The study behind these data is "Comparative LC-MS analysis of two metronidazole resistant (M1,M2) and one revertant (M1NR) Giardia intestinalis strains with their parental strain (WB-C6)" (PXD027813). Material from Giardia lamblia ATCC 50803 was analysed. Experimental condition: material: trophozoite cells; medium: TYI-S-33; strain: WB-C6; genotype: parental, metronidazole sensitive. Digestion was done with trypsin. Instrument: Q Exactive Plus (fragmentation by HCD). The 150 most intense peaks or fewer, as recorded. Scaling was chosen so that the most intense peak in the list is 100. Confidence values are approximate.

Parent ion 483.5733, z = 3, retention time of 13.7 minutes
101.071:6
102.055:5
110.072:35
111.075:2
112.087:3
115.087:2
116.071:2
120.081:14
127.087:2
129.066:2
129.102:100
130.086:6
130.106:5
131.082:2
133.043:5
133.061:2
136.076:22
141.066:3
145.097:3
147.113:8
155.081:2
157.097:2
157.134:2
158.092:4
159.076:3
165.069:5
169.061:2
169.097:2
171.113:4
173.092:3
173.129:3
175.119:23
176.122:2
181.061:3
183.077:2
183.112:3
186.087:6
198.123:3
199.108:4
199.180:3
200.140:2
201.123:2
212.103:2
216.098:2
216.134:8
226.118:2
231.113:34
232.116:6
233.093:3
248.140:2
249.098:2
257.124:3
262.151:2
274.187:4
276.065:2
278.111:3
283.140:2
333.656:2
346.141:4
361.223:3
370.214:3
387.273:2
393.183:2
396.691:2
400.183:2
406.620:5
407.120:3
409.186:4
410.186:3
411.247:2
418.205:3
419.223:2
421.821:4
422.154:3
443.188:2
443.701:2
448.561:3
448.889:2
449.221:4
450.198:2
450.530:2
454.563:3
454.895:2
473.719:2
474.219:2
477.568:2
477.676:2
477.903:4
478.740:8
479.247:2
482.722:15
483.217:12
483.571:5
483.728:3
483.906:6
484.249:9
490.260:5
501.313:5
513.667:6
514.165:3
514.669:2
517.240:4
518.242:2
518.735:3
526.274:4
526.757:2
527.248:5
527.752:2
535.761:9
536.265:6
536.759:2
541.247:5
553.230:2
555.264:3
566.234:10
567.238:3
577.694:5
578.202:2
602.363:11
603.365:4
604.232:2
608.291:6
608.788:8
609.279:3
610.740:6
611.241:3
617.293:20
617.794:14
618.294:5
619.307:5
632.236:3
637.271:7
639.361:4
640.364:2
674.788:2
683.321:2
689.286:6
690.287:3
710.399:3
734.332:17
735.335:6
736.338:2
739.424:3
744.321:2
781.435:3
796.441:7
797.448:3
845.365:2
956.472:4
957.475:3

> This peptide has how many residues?
Peptide length = 12 residues.

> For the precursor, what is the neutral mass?
Neutral mass: 1447.698 Da; formula: (m/z − 1.00728) × 3.

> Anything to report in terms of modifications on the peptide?
Yes, the peptide carries carbamidomethylation on C5.

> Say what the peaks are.
ion	m/z
y1 +R	175.119
y2 +V	274.187
y3 +I	387.273
y4 +N	501.313
y5 +T	602.363
y6 +H	739.424
y6^2	370.214
y7 +G	796.441
y8 +C(+57.02)	956.472
y8^2	478.740
y9^2 +N	535.761
y10^2 +Y	617.293
y11^3 +K	454.563
b2 +SK	216.134
y1-17	158.092
y9-18^2	526.757
y9-17^2	527.248
y10-18^2	608.291
b2-18	198.123
b2-17	199.108
parent-18^3	477.568
parent-17^3	477.903
parent^3	483.571
Imm-H	110.072
Imm-R-17	112.087
Imm-C(cam)	133.043
Imm-Y	136.076
Imm-H iso1	111.075
y1 iso1	176.122
y11^3 iso1	454.895
parent^3 iso1	483.906
y9-17^2 iso1	527.752
y9^2 iso1	536.265
y5 iso1	603.365
y10-18^2 iso1	608.788
y10^2 iso1	617.794
y10^2 iso2	618.294
y7 iso1	797.448
y8 iso1	957.475

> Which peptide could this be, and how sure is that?
1) SKYNC(+57.02)GHTNIVR (99%)